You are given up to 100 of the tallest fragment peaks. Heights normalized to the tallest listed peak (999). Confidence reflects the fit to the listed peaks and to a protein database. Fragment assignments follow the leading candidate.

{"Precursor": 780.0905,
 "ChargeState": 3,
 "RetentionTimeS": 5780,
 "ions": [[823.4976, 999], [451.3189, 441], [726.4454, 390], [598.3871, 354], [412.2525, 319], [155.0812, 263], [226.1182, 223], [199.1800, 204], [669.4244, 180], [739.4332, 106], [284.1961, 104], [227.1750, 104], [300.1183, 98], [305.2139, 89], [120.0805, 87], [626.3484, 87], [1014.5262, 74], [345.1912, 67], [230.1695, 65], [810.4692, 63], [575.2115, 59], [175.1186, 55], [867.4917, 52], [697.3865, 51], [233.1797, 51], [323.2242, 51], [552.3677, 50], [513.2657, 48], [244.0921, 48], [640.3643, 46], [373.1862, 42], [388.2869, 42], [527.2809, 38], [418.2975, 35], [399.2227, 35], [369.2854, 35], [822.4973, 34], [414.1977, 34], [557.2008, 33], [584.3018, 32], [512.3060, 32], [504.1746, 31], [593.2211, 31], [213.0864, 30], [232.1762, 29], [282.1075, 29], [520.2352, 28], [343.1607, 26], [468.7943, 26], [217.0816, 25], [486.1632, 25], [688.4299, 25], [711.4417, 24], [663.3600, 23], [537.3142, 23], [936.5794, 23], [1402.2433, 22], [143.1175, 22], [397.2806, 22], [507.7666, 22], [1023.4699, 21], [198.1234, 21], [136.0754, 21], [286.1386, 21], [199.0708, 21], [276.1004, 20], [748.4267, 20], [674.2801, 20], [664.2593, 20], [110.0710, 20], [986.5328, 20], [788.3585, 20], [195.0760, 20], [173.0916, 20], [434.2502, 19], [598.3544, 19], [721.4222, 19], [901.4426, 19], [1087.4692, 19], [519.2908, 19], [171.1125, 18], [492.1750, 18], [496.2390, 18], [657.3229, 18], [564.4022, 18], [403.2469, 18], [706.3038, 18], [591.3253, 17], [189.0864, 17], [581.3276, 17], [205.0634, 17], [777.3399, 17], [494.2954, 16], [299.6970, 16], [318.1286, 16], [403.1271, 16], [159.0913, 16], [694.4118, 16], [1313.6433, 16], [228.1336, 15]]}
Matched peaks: y1 +K(tmtpro) (451.3189) | y2 +F (598.3871) | y2^2 (299.6970) | y3 +A (669.4244) | y4 +G (726.4454) | y5 +P (823.4976) | y5^2 (412.2525) | y6 +L (936.5794) | y6^2 (468.7943) | b2 +II (227.1750) | b3 +G (284.1961) | b4 +L (397.2806) | b5 +D (512.3060) | b6 +Q (640.3643) | b7 +V (739.4332) | b8 +A (810.4692) | b9 +G (867.4917) | b10 +M(ox) (1014.5262) | b5-H2O (494.2954) | b7-H2O (721.4222) | b13-H2O (1313.6433) | a2 (199.1800) | a4 (369.2854) | a7 (711.4417) | a10 (986.5328) | int. IG-CO (143.1175) | int. PG (155.0812) | int. IG (171.1125) | int. TA (173.0916) | int. SE-CO (189.0864) | int. SE-H2O (199.0708) | int. GM(ox) (205.0634) | int. SE (217.0816) | int. PGA (226.1182) | int. QV (228.1336) | int. DQ (244.0921) | int. AGM(ox) (276.1004) | int. GLD (286.1386) | int. SET-H2O (300.1183) | int. SET (318.1286) | int. DQV (343.1607) | int. PGAF (373.1862) | int. IGLD (399.2227) | int. GLDQ (414.1977) | immonium F (120.0805) | whole tag (305.2139)
Leading candidate: IIGLDQVAGM(ox)SETALPGAFK(tmtpro)
Probability correct: 99%
Competing matches: none in contention
Modified residues: oxidation on M10 and a TMTpro tag on K20 | Molecular formula: C98[13C]7H173N23[15N]2O32S | Monoisotopic mass: 2337.2575 Da | Error: -3.3 ppm | Bonds covered: 15 of 19 | From protein: Myosin-9 (MYH9, P35579)

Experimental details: The analysed material came from Homo sapiens. The protease used was trypsin. Instrument: Orbitrap Exploris 480 (fragmentation by HCD).